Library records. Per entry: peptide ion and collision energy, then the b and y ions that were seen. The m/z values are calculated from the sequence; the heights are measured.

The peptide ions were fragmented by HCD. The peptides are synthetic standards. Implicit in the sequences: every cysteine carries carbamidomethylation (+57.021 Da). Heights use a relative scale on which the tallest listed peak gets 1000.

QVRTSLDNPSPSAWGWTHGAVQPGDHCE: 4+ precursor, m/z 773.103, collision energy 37
• 228.134 → 53 b2
• 308.091 → 153 y2
• 445.150 → 218 y3
• 457.738 → 59 b8(2+)
• 617.198 → 51 y5
• 654.275 → 41 y12(2+)
• 685.399 → 81 b6
• 714.251 → 926 y6
• 800.426 → 802 b7
• 868.865 → 61 y15(2+)
• 914.469 → 1000 b8
• 996.426 → 175 y18(2+)
• 1012.415 → 64 y9
• 1069.437 → 163 y10
• 1098.554 → 68 b10
• 1206.496 → 76 y11

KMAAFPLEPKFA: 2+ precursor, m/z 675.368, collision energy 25
• 237.123 → 240 y2
• 260.143 → 98 b2
• 331.180 → 85 b3
• 365.218 → 56 y3
• 401.229 → 13 y7(2+)
• 402.217 → 149 b4
• 444.736 → 15 b8(2+)
• 462.271 → 838 y4
• 493.262 → 19 b9(2+)
• 549.285 → 565 b5
• 557.310 → 84 b10(2+)
• 591.314 → 51 y5
• 611.320 → 17 y11(2+)
• 630.844 → 629 b11(2+)
• 646.338 → 22 b6
• 704.398 → 22 y6
• 759.422 → 115 b7
• 801.451 → 604 y7
• 888.465 → 1000 b8
• 948.519 → 163 y8
• 985.518 → 29 b9
• 1019.556 → 89 y9
• 1090.593 → 250 y10
• 1113.613 → 155 b10
• 1221.634 → 140 y11

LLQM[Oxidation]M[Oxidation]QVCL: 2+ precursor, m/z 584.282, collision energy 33
• 132.102 → 179 y1
• 292.133 → 1000 y2
• 502.269 → 111 b4
• 649.305 → 96 b5
• 777.363 → 318 b6

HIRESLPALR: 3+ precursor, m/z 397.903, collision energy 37
• 175.119 → 1000 y1
• 228.650 → 53 y4(2+)
• 251.150 → 65 b2
• 288.203 → 142 y2
• 312.167 → 188 b5(2+)
• 359.240 → 203 y3
• 417.235 → 49 b7(2+)
• 456.293 → 458 y4
• 509.296 → 90 b9(2+)
• 527.822 → 136 y9(2+)
• 536.294 → 56 b4
• 623.326 → 73 b5
• 736.410 → 79 b6

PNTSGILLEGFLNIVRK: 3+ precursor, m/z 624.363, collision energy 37
• 147.113 → 144 y1
• 212.103 → 495 b2
• 303.214 → 140 y2
• 313.151 → 312 b3
• 315.208 → 97 y5(2+)
• 371.750 → 51 y6(2+)
• 400.183 → 51 b4
• 402.282 → 257 y3
• 445.285 → 50 y7(2+)
• 457.204 → 190 b5
• 473.795 → 46 y8(2+)
• 515.366 → 236 y4
• 538.317 → 144 y9(2+)
• 570.288 → 494 b6
• 594.859 → 56 y10(2+)
• 629.409 → 844 y5
• 651.401 → 74 y11(2+)
• 683.372 → 416 b7
• 742.493 → 544 y6
• 796.456 → 77 b8
• 830.493 → 75 y15(2+)
• 889.562 → 213 y7
• 946.583 → 1000 y8
• 982.520 → 79 b10
• 1075.626 → 790 y9
• 1188.710 → 325 y10
• 1301.794 → 218 y11

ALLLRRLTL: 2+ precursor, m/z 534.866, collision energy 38
• 132.102 → 208 y1
• 185.128 → 1000 b2
• 233.150 → 229 y2
• 298.213 → 286 b3
• 329.722 → 44 y5(2+)
• 346.234 → 31 y3
• 362.253 → 507 b6(2+)
• 386.264 → 133 y6(2+)
• 418.795 → 72 b7(2+)
• 442.806 → 154 y7(2+)
• 469.319 → 222 b8(2+)
• 499.348 → 54 y8(2+)
• 502.335 → 225 y4
• 567.398 → 80 b5
• 658.436 → 40 y5
• 771.520 → 50 y6
• 884.604 → 69 y7

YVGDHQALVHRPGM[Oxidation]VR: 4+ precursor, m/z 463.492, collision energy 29
• 175.119 → 30 y1
• 263.139 → 75 b2
• 426.223 → 20 b11(3+)
• 434.732 → 59 y7(2+)
• 472.926 → 168 y12(3+)
• 484.266 → 58 y8(2+)
• 492.251 → 22 b9(2+)
• 511.269 → 40 y13(3+)
• 530.276 → 1000 y14(3+)
• 540.808 → 71 y9(2+)
• 563.298 → 381 y15(3+)
• 575.297 → 39 y5
• 576.327 → 160 y10(2+)
• 640.356 → 129 y11(2+)

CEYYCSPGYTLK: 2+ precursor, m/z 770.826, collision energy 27
• 147.113 → 59 y1
• 260.197 → 55 y2
• 290.081 → 1000 b2
• 361.245 → 138 y3
• 453.144 → 686 b3
• 463.226 → 15 y8(2+)
• 524.308 → 26 y4
• 544.758 → 25 y9(2+)
• 581.329 → 41 y5
• 616.207 → 109 b4
• 626.289 → 37 y10(2+)
• 678.382 → 450 y6
• 765.414 → 431 y7
• 776.238 → 30 b5
• 863.270 → 18 b6
• 925.445 → 648 y8
• 1017.344 → 6 b8
• 1088.508 → 591 y9
• 1180.407 → 13 b9
• 1251.571 → 531 y10
• 1281.455 → 10 b10
• 1380.614 → 34 y11
• 1394.539 → 4 b11